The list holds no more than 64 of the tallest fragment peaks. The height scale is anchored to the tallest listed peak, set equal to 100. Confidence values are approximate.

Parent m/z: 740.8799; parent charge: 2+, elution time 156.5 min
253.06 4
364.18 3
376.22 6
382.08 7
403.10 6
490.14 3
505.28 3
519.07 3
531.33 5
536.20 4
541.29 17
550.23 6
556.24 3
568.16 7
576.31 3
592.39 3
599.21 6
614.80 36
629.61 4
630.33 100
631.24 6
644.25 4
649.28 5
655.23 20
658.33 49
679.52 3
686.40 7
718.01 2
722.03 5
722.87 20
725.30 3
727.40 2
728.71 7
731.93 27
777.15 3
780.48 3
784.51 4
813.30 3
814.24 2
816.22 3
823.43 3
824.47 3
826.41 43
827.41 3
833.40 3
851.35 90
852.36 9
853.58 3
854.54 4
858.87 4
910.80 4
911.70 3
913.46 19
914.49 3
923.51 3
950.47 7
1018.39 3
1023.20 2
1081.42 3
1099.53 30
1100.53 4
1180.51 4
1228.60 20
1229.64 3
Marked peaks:
ion	m/z
y2	253.06
y3	382.08
y4	568.16
y5	655.23
y7	851.35
y8	950.47
y10	1180.51
b3	531.33
b4	630.33
b5	727.40
b6	826.41
b7	913.46
b8	1099.53
b9	1228.60
y3-H2O	364.18
y4-H2O	550.23
y7-H2O	833.40
precursor-H2O++	731.93
b4 iso1	631.24
b6 iso1	827.41
y7 iso1	852.36
b7 iso1	914.49
b8 iso1	1100.53
b9 iso1	1229.64
ID: (tmt)-ATEVPVSWESF
Conf.: confident
Mods: a TMT 6/10/11-plex tag on the N-terminus | Formula: C66[13C]4H102N13[15N]O21 | Calculated mass: 1479.7449 Da | Explained intensity: 63% | Cleavages seen: 8 of 10 | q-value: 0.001 | Measured neutral mass: 1479.745 Da | Order not shown by the fragments: T2-E3, S10-F11

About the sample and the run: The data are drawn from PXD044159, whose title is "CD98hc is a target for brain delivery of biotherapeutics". In terms of species, the sample is from Homo sapiens. Digestion: trypsin. Run on Orbitrap Fusion, fragmented with CID. Fragment tolerance: 0.5 m/z.